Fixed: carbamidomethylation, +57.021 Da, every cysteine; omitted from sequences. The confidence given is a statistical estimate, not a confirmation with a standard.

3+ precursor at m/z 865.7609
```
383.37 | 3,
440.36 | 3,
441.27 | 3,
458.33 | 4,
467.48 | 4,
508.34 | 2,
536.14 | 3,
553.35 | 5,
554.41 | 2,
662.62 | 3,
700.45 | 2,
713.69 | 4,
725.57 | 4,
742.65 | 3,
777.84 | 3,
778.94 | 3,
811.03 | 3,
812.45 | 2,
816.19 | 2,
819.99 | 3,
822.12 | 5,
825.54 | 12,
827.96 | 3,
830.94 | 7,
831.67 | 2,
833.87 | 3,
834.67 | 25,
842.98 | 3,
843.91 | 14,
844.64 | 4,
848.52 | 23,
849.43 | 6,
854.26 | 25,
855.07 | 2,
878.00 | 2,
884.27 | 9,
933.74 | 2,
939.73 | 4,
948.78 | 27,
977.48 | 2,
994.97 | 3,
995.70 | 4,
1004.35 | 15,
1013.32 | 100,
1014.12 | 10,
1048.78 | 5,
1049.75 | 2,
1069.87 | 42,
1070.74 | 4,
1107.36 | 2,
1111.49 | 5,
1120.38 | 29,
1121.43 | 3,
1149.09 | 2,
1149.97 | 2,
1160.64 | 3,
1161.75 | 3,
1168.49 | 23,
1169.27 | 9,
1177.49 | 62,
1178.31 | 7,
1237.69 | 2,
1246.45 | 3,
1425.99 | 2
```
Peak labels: {"y17²⁺": 1013.32, "y20²⁺": 1177.49, "y18²⁺": 1069.87, "y19²⁺": 1120.38, "y16²⁺": 948.78, "y14²⁺": 834.67, "y20-H2O²⁺ or y20-NH3²⁺": 1168.49, "y17-H2O²⁺ or y17-NH3²⁺": 1004.35, "y14-H2O²⁺": 825.54, "y15²⁺": 884.27, "b5-H2O": 553.35, "b4": 458.33, "y6": 725.57, "y8²⁺": 467.48, "y3": 383.37}
Possible peptides: {"NQNTIEEVNQTYIDAHNIDVVR[Label:13C(6)15N(4)]": "99%"}
Mods: a heavy SILAC label on R22 | Matched intensity: 63% | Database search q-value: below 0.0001 | Protein: Lipoate--protein ligase 1 (SAV1028, A0A0H3JR16) | Location: 47-68 | Taxon: Staphylococcus aureus | Measured neutral mass: 2594.261 Da | Order taken from the database: N1-Q2, N9-D14, A15-H16, N17-D19, V20-R22

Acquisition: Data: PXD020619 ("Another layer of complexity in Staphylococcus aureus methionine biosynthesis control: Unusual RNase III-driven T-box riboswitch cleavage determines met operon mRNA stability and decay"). The biological material was derived from Staphylococcus aureus subsp. aureus str. Newman. The study examines how a T-box riboswitch and RNase III/RNase J-mediated RNA decay control the methionine biosynthesis operon metICFE-mdh in Staphylococcus aureus. For proteomics, bacteria grown in chemically defined medium without methionine were given methionine and sampled over time, both for label-free protein quantification and for protein half-life determination by a SILAC-style heavy/light arginine and lysine medium switch. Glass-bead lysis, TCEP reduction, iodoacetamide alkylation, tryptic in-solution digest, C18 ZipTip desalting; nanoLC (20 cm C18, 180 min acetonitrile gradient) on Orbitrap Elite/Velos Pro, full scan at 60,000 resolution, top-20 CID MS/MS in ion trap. Protease: trypsin. Frag. method: CID. Fragment m/z values are accurate only to about 0.5.